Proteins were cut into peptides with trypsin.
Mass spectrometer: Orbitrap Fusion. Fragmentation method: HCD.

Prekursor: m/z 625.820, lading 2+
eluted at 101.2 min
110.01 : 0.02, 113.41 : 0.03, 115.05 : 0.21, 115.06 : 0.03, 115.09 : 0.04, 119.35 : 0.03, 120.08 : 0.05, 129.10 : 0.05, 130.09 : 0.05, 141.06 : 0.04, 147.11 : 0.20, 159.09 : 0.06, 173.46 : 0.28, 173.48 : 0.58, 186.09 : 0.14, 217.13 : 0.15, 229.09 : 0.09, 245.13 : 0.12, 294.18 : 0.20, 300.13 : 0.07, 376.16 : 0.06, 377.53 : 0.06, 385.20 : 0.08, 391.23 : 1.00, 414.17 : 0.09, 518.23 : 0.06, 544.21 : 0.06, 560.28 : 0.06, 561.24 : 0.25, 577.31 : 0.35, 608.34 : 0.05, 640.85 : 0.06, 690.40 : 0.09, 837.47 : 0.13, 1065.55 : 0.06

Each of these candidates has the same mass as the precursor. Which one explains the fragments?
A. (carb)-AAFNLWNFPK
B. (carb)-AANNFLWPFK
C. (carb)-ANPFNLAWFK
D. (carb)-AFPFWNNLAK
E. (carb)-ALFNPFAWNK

Selected: B, (carb)-AANNFLWPFK.

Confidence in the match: 90%
Annotation: 391.23 -> y3; 577.31 -> y4; 561.24 -> b5; 115.05 -> b1; 147.11 -> y1; 294.18 -> y2; 217.13 -> internal PF-CO; 186.09 -> b2; 837.47 -> y6; 245.13 -> internal PF; 229.09 -> internal NN; 690.40 -> y5; 414.17 -> b4; 300.13 -> b3; 159.09 -> immonium W; 376.16 -> internal NNF; 1065.55 -> y8; 560.28 -> y4-NH3; 544.21 -> b5-NH3; 130.09 -> y1-NH3; 129.10 -> y1-H2O; 120.08 -> immonium F